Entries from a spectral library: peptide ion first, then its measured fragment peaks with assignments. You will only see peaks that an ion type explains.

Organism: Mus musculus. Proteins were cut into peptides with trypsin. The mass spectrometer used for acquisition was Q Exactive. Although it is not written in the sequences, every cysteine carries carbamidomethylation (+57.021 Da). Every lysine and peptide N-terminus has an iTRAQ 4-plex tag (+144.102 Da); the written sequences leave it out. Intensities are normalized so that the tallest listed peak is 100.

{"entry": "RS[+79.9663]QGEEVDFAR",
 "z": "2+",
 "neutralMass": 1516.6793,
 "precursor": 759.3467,
 "mass": [112.087, 120.081, 145.109, 157.108, 158.093, 175.119, 219.113, 229.129, 246.156, 263.103, 370.232, 376.198, 393.225, 491.226, 498.290, 508.250, 514.250, 563.238, 607.322, 710.359, 736.364, 813.396, 922.422, 1027.495, 1033.463, 1050.482, 1119.508],
 "i": [9.6, 16.5, 3.4, 3.8, 11.6, 50.3, 2.9, 4.0, 4.8, 2.7, 4.5, 4.4, 81.4, 3.2, 3.0, 4.4, 11.3, 3.4, 4.6, 100.0, 3.8, 8.3, 3.1, 19.8, 4.5, 4.6, 33.5],
 "ion": ["R-NH3 immonium", "F immonium", "tag ion", "y1-H2O", "y1-NH3", "y1", "internal FA", "y2-NH3", "y2", "internal DF", "b2-H3PO4", "y3-NH3", "y3", "y4-NH3", "b3-H3PO4", "y4", "b8-H3PO4(2+)", "b8(2+)", "y5", "parent-H3PO4(2+)", "y6", "b6-H3PO4", "y8", "b8-H3PO4", "y9-NH3", "y9", "y10-H3PO4"]}
Certainty: high

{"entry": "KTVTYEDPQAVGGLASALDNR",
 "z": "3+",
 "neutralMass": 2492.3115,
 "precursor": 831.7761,
 "mass": [101.071, 102.055, 136.076, 143.118, 145.109, 157.097, 158.093, 171.113, 175.119, 185.092, 198.124, 200.103, 212.103, 213.087, 226.119, 228.135, 230.114, 272.135, 289.162, 297.155, 341.145, 350.736, 359.737, 396.224, 404.189, 417.306, 441.270, 505.794, 517.274, 554.301, 563.306, 588.312, 611.830, 617.423, 675.340, 675.859, 700.459, 746.377, 881.535, 916.483, 973.506, 1010.575, 1072.578, 1107.594, 1125.605, 1143.611],
 "i": [14.8, 11.5, 41.3, 5.1, 24.8, 3.8, 5.4, 5.2, 27.2, 10.5, 12.4, 3.8, 6.3, 3.8, 65.6, 4.4, 4.7, 14.1, 80.1, 34.4, 5.0, 5.7, 13.9, 4.3, 5.9, 4.9, 7.1, 13.7, 3.8, 21.3, 100.0, 20.9, 19.0, 5.6, 23.7, 15.9, 18.2, 23.8, 5.0, 13.9, 69.1, 18.6, 19.6, 6.0, 60.8, 14.1],
 "ion": ["Q immonium", "E immonium", "Y immonium", "internal AV-CO", "tag ion", "internal VG", "y1-NH3", "internal AV", "y1", "internal DP-CO", "internal PQ-CO", "internal QA", "internal ASA-H2O", "internal DP", "internal PQ", "internal AVG", "internal ASA", "y2-NH3", "y2", "internal PQA", "internal DPQ", "b4-H2O(2+)", "b4(2+)", "internal PQAV", "y3", "b1", "b5(2+)", "b6(2+)", "y4", "b7-H2O(2+)", "b7(2+)", "y5", "b8(2+)", "b3", "y6", "b9(2+)", "b4-H2O", "y7", "b5", "y9", "y10", "b6", "y11", "b7-H2O", "b7", "y12"]}
Certainty: high

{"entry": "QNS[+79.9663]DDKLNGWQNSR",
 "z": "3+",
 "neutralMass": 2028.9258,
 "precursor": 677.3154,
 "mass": [101.072, 112.087, 145.109, 158.092, 159.092, 175.119, 243.109, 245.124, 245.173, 262.151, 273.167, 358.151, 359.168, 376.194, 387.210, 456.231, 479.746, 487.227, 504.252, 528.735, 536.288, 571.260, 593.307, 614.836, 615.329, 621.818, 623.842, 644.657, 672.847, 673.345, 681.356, 686.283, 690.332, 747.354, 773.381, 830.399, 830.900, 844.365, 861.395, 974.480],
 "i": [8.4, 18.0, 57.0, 13.1, 26.2, 45.3, 5.0, 8.5, 12.8, 12.9, 34.4, 4.8, 13.5, 14.3, 9.5, 15.9, 24.4, 9.0, 19.1, 6.5, 9.8, 30.7, 12.7, 6.6, 13.8, 8.5, 100.0, 52.0, 6.6, 6.7, 25.4, 28.5, 13.7, 35.8, 14.9, 16.3, 18.6, 14.3, 52.6, 24.5],
 "ion": ["Q immonium", "R-NH3 immonium", "tag ion", "y1-NH3", "W immonium", "y1", "internal QN", "y2-NH3", "a1", "y2", "b1", "internal NGW", "y3-NH3", "y3", "b2", "b3-H3PO4", "b6-H3PO4(2+)", "y4-NH3", "y4", "b6(2+)", "b7-H3PO4(2+)", "b4-H3PO4", "b8-H3PO4(2+)", "y9-H2O(2+)", "y9-NH3(2+)", "b9-H3PO4(2+)", "y9(2+)", "parent-H3PO4(3+)", "y10-NH3(2+)", "y10-NH3(2+) M+1", "y10(2+)", "b5-H3PO4", "y5", "y6", "y12-H3PO4(2+)", "y13-H3PO4(2+)", "y13-H3PO4(2+) M+1", "y7-NH3", "y7", "y8"]}
Certainty: high